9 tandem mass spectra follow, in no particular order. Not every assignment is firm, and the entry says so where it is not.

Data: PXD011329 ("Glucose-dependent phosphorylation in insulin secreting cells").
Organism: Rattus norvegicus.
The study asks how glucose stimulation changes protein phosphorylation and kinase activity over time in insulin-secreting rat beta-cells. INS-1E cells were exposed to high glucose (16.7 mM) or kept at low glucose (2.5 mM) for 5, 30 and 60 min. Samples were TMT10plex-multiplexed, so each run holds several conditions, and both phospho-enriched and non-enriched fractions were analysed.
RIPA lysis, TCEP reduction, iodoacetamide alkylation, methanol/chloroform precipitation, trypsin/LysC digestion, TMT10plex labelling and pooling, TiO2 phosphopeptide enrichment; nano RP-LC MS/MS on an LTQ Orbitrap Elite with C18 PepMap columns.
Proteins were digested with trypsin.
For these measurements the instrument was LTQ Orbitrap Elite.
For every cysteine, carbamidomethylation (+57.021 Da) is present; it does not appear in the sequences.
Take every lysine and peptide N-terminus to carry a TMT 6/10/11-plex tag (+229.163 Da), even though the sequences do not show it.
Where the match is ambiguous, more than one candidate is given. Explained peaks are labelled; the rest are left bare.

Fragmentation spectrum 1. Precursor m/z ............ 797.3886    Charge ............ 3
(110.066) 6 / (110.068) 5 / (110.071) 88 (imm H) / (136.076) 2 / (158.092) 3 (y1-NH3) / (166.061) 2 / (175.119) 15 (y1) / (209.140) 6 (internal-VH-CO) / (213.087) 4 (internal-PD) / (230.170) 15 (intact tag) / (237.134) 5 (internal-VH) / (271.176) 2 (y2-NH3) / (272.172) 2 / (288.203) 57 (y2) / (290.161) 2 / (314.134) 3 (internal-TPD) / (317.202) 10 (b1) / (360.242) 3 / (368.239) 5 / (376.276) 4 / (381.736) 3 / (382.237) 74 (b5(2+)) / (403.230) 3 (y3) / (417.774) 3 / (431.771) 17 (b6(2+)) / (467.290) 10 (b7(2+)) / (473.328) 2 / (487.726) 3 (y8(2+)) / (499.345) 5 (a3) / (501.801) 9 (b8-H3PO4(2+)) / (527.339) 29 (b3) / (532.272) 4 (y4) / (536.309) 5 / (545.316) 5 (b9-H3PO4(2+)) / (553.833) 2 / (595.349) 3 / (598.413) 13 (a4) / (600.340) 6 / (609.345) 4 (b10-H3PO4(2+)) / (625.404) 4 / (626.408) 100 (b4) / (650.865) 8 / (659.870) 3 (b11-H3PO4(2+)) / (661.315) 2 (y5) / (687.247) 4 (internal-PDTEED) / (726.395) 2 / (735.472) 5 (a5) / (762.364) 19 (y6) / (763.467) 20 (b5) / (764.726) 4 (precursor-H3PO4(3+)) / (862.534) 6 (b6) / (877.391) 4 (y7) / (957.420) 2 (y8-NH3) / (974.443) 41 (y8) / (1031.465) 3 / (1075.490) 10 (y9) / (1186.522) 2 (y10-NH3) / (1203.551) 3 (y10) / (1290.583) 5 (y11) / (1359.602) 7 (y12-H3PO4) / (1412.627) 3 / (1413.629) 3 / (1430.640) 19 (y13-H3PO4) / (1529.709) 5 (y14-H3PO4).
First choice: SPLVHVAS(ph)SQTPDTEEDLR
Confidence: 0.98
Not ruled out: none found
Modifications: phosphorylation on S8

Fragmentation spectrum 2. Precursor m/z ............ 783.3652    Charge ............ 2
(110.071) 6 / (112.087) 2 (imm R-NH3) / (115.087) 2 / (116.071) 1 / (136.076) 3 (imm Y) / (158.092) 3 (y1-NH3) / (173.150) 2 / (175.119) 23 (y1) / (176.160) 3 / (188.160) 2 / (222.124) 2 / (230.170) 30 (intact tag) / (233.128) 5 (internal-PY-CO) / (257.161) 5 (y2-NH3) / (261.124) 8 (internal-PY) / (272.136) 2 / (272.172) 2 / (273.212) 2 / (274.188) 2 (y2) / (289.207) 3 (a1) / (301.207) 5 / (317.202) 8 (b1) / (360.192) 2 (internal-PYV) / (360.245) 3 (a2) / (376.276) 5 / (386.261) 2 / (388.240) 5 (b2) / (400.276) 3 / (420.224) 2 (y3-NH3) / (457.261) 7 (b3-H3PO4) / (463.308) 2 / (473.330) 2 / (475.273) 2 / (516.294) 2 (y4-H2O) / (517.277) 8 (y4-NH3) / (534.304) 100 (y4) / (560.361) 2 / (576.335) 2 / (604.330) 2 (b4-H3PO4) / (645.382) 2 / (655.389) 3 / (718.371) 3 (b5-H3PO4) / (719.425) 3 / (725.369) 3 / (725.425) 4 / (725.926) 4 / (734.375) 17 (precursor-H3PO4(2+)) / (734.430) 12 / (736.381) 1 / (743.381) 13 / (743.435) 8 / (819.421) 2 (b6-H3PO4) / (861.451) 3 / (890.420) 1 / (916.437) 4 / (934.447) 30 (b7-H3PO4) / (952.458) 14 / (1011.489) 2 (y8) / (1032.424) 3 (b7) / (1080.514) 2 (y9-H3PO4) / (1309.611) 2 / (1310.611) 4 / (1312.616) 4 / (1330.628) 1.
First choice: SAS(ph)FNTDPYVR
Confidence: 0.85
Not ruled out: SASFNT(ph)DPYVR - 0.10
Modifications: phosphorylation on S3

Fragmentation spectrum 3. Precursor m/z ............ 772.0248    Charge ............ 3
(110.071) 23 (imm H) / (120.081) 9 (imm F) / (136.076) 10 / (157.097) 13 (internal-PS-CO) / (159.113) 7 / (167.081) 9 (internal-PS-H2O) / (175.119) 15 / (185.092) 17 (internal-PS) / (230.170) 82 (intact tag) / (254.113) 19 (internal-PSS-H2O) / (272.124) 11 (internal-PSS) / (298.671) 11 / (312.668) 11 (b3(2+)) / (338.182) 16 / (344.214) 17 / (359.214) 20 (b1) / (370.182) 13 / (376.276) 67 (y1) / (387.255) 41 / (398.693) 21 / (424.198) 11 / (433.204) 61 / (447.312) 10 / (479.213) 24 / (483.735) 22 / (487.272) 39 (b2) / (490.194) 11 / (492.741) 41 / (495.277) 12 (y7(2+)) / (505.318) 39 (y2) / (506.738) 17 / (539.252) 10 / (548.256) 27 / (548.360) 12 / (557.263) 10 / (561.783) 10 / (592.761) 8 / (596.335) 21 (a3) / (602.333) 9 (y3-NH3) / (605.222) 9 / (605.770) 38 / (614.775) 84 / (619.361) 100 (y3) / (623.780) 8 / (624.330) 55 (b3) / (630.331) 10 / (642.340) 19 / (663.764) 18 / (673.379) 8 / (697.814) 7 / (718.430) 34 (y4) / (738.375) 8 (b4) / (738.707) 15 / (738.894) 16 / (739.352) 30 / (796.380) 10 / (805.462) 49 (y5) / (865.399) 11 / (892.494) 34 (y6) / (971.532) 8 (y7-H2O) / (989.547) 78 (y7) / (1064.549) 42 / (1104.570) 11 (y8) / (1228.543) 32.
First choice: EQHNGS(ph)FTDPSSVNEK
Confidence: 0.70
Not ruled out: EQHNGSFT(ph)DPSSVNEK - 0.20

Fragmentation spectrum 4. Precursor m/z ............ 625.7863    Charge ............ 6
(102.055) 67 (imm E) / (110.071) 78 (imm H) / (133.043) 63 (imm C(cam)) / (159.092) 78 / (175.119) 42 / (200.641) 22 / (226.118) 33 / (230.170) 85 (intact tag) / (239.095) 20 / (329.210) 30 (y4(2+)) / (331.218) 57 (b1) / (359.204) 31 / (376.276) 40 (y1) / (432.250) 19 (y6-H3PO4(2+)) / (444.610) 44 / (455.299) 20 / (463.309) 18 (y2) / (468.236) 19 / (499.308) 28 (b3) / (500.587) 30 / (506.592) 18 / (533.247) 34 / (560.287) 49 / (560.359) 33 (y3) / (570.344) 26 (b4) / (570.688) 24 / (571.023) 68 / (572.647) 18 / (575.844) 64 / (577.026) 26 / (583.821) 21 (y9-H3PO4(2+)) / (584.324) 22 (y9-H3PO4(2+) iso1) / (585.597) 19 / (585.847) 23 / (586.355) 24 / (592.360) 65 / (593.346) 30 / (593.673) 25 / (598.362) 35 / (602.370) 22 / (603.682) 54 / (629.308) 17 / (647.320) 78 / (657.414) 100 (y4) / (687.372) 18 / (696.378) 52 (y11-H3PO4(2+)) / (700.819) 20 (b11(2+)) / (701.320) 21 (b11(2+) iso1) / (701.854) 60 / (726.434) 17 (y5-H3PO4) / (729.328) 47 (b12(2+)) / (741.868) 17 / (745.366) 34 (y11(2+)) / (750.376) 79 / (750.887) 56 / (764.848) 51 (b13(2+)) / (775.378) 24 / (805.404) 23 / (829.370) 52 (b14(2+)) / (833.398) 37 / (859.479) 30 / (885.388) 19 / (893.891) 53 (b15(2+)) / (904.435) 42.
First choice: TPAASECTHTDGAEEVAGSCPQTTTHS(ph)PPSK
Confidence: 0.98
Not ruled out: none found
Modifications: phosphorylation on S27

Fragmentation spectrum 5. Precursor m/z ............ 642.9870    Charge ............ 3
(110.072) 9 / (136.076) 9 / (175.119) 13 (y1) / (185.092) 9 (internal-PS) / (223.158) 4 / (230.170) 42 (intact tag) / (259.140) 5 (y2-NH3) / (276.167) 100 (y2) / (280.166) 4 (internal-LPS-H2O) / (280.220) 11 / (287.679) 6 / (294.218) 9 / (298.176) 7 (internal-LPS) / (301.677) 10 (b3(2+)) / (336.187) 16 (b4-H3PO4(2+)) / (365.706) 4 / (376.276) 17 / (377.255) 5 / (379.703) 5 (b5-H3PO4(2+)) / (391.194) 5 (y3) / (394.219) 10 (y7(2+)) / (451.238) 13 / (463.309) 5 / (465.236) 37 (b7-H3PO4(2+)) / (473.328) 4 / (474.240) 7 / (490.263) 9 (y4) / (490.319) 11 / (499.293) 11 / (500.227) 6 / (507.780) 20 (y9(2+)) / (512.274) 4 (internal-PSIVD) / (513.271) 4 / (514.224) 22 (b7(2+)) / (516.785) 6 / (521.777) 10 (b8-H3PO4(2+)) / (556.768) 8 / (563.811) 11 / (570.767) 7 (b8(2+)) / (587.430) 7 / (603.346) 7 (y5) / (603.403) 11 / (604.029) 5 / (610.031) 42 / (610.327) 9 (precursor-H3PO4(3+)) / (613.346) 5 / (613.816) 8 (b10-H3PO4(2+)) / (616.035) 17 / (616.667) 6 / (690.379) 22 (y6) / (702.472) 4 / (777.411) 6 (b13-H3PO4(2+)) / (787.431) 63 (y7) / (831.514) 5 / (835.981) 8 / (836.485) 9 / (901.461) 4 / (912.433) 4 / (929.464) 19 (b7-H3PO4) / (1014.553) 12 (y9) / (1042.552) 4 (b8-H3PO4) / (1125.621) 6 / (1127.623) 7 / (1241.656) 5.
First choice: RSES(ph)SGNLPSIVDTR
Confidence: 0.95
Not ruled out: none found
Modifications: phosphorylation on S4

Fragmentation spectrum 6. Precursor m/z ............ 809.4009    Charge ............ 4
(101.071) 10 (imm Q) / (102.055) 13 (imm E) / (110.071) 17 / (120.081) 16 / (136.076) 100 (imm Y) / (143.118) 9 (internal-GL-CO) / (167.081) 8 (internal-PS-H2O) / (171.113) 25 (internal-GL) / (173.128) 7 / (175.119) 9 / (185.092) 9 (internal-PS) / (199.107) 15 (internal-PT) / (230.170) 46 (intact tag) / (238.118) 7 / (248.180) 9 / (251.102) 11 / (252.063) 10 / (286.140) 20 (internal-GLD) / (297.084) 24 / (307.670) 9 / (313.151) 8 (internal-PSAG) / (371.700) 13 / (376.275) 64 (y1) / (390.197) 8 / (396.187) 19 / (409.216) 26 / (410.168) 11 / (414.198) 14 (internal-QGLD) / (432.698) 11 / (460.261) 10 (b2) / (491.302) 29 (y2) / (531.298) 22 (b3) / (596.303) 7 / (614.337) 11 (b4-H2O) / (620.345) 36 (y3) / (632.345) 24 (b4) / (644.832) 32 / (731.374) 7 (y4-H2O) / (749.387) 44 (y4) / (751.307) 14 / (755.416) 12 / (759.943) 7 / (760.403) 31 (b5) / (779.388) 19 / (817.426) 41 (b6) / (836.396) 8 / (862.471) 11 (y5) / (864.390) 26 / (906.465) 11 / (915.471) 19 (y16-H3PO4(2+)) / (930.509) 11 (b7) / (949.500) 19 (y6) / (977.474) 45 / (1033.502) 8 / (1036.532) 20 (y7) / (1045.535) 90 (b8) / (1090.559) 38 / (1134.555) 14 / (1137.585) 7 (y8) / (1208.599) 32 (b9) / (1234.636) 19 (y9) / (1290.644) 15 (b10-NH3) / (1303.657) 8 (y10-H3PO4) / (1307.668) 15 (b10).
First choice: TEATQGLDYVPSAGTIS(ph)PTSSLEEDK
Confidence: 0.90
Not ruled out: TEATQGLDYVPS(ph)AGTISPTSSLEEDK - 0.05
Modifications: phosphorylation on S17

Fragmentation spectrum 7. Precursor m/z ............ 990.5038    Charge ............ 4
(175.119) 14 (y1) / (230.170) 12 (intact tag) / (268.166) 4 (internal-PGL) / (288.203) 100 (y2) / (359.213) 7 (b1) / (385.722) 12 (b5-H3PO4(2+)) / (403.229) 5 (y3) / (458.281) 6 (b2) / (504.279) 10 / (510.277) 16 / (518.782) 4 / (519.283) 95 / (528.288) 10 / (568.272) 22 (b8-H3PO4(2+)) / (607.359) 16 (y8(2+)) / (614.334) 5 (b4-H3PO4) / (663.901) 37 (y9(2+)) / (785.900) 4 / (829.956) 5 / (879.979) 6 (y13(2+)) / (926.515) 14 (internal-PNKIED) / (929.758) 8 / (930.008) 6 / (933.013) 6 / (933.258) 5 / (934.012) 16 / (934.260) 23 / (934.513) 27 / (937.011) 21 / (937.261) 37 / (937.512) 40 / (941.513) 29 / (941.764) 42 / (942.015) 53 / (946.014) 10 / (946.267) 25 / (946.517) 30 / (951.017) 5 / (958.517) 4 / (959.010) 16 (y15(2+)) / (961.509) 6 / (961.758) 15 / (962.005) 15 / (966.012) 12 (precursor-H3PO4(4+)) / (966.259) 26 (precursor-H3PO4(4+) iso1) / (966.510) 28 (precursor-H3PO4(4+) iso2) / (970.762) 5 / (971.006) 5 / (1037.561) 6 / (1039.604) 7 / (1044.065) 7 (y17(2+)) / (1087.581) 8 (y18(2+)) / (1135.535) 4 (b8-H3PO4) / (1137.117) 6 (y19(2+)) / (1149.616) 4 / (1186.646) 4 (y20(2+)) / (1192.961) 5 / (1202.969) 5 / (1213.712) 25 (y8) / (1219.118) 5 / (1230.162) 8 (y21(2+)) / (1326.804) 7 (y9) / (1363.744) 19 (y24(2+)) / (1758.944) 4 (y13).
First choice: EVSS(ph)RPST(ph)PGLSVVSGISATSEDIPNKIEDLR
Confidence: 0.35
Not ruled out: EVS(ph)SRPST(ph)PGLSVVSGISATSEDIPNKIEDLR - 0.35; EVSS(ph)RPS(ph)TPGLSVVSGISATSEDIPNKIEDLR - 0.10; EVS(ph)SRPS(ph)TPGLSVVSGISATSEDIPNKIEDLR - 0.10

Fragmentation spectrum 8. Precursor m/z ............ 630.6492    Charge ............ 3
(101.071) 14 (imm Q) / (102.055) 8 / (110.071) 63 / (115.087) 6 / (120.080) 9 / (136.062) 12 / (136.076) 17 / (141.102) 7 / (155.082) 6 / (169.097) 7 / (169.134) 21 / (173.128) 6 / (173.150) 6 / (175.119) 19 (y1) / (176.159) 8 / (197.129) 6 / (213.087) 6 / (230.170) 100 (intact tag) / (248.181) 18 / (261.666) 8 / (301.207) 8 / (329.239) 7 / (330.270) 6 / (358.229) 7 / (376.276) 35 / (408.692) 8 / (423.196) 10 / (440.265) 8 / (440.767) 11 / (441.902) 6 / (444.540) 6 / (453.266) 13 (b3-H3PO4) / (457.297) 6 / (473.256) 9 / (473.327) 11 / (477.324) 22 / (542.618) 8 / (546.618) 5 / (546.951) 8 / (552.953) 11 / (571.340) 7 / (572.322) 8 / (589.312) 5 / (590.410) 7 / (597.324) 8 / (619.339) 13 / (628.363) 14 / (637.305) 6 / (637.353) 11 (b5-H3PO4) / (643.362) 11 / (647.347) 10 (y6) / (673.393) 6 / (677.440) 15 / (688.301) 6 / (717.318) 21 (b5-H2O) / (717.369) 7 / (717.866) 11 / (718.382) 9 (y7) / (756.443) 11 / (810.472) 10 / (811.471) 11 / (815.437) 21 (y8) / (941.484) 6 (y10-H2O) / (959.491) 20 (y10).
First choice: GPS(ph)PSPVGSPASVAQSR
Confidence: 0.85
Not ruled out: other - 0.15
Modifications: phosphorylation on S3

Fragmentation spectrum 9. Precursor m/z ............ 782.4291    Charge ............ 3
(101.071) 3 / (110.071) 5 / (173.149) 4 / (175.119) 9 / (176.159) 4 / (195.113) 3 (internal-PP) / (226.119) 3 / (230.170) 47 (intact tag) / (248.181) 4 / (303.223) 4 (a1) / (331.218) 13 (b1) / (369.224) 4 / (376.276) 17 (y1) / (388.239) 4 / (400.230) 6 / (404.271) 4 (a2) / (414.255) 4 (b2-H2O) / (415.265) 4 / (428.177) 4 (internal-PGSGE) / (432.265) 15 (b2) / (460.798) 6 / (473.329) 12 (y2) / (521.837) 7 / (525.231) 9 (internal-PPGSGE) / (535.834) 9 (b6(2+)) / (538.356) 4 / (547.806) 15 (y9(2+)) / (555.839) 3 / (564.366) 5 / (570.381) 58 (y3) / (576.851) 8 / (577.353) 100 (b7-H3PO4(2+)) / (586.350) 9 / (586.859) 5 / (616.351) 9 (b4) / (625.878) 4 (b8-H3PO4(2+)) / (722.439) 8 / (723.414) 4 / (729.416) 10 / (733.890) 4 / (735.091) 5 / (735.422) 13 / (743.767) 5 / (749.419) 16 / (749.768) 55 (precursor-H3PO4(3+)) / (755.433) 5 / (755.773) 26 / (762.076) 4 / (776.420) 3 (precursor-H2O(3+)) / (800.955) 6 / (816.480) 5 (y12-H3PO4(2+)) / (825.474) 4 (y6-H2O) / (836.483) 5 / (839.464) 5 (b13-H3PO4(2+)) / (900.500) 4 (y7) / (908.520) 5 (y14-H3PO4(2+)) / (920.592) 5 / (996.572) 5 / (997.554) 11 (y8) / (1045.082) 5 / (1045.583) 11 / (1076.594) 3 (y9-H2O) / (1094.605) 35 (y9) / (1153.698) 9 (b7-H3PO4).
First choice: TTPSPKT(ph)PPGSGEPPK
Confidence: 0.99
Not ruled out: none found
Modifications: phosphorylation on T7